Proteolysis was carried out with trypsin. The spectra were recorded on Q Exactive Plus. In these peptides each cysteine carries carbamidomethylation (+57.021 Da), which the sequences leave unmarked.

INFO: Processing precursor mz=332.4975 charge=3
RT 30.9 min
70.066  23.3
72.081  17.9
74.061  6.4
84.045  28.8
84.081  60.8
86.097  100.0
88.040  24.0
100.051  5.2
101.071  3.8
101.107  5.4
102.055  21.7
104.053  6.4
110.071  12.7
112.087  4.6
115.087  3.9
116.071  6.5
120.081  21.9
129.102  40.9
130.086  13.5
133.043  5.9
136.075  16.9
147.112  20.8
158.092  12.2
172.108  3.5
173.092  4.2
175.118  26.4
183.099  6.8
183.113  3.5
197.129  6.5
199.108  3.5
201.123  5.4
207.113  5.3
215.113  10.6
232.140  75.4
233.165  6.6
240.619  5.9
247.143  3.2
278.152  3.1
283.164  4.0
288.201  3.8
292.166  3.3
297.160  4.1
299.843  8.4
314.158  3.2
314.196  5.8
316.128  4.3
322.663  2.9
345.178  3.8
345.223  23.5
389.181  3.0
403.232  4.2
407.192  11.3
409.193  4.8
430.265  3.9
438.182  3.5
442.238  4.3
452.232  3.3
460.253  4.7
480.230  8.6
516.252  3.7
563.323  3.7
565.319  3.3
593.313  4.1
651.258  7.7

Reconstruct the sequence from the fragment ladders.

The neutral mass is 994.471 Da for the 3+ precursor at m/z 332.4975.

For the y series, read from the C-terminus and start from water plus a proton (19.018):
y1 175.118: +156.100 = R
y2 232.140: +57.022 = G
y3 345.223: +113.083 = L/I
y4 460.253: +115.030 = D
From: last y ion; to: whole peptide (MH+); difference: 535.22 = a gap that this step does not resolve

b ladder as read from the N-terminus, with a proton (1.007) as the base:
b2 292.166: +291.159 = maybe K + Y; order not shown
b3 407.192: +115.026 = D
b5 651.258: +244.066 = maybe D + E; order not shown
Whole peptide (MH+, less water) minus the last b ion: 326.21 = a gap that this step does not resolve

b 407.192 plus y 460.253 differs from the neutral mass plus two protons by 129.04 = E

Sequence with mass gaps: {291.159}DEDLGR. L is written for L/I.

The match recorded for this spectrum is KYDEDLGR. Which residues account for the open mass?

KY accounts for the 291.159 gap (calc. 291.158).
Whole peptide: calculated 994.472 Da, measured 994.471.

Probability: 0.99
Assigned peaks:
* 84.045 = immonium E-H2O
* 84.081 = immonium K-NH3
* 86.097 = immonium L/I
* 88.040 = immonium D
* 101.107 = a1
* 102.055 = immonium E
* 112.087 = immonium R-NH3
* 136.075 = immonium Y
* 158.092 = y1-NH3
* 175.118 = y1
* 215.113 = y2-NH3
* 232.140 = y2
* 292.166 = b2
* 345.223 = y3
* 389.181 = b3-H2O
* 407.192 = b3
* 442.238 = y4-H2O
* 460.253 = y4
* 651.258 = b5